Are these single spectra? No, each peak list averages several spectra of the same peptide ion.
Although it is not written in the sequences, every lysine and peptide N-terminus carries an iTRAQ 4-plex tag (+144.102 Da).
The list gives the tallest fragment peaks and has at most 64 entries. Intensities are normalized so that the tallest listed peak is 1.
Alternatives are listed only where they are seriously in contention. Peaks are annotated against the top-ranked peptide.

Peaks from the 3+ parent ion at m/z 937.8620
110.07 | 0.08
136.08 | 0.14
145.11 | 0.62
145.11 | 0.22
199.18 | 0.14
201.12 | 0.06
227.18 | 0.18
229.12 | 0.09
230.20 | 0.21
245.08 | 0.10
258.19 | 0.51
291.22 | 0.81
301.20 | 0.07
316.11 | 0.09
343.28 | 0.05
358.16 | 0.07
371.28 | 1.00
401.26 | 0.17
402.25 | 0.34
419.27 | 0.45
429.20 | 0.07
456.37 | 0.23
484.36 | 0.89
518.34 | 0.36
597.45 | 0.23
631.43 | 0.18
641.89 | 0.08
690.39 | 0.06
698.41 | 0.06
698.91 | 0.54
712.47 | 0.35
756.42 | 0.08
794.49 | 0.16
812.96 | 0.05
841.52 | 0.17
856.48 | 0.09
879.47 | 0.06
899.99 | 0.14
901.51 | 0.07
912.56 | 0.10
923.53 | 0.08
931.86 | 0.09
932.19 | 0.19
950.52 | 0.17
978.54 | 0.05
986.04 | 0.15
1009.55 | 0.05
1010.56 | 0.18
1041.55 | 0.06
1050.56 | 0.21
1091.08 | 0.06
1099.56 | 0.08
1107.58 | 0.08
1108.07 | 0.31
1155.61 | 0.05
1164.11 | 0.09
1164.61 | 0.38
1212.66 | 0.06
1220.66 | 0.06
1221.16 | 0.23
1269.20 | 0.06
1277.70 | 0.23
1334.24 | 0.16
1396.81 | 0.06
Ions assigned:
136.08 → Imm-Y
145.11 → tag ion
199.18 → internal LI-CO
201.12 → internal SL
227.18 → internal LI
229.12 → internal LD
230.20 → a1
245.08 → internal DE
258.19 → b1
291.22 → y1
316.11 → internal DEA
343.28 → a2
358.16 → internal LDE
371.28 → b2
401.26 → y2-H2O
402.25 → y2-NH3
419.27 → y2
429.20 → internal LDEA
456.37 → a3
484.36 → b3
518.34 → y3
597.45 → b4
631.43 → y4
641.89 → y8(2+)
690.39 → y9-NH3(2+)
698.91 → y9(2+)
712.47 → b5
756.42 → y10(2+)
794.49 → y5
812.96 → y11(2+)
841.52 → b6
856.48 → y12(2+)
899.99 → y13(2+)
901.51 → b14(2+)
912.56 → b7
923.53 → y6
931.86 → precursor-H2O(3+)
932.19 → precursor-NH3(3+)
950.52 → y14(2+)
986.04 → y15(2+)
1009.55 → b16(2+)
1010.56 → y7
1041.55 → y16-H2O(2+)
1050.56 → y16(2+)
1091.08 → b17(2+)
1099.56 → y17-NH3(2+)
1108.07 → y17(2+)
1155.61 → y18-H2O(2+)
1164.61 → y18(2+)
1221.16 → y19(2+)
1277.70 → y20(2+)
1396.81 → y9
Top hit: ILILDEATSSLDNKSEYLVQK
Estimated probability: 0.99
Calculated mass: 2810.5643 Da | Matched intensity: 92% | Backbone bonds with an ion: 20 of 20 | Protein: Multidrug resistance protein 1 (PF3D7_0523000, Q7K6A5) | Location: 583-603 | Protein's organism: Plasmodium falciparum | Order not shown by the fragments: none

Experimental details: The sample analysed here came from Plasmodium falciparum. Frag. method: HCD.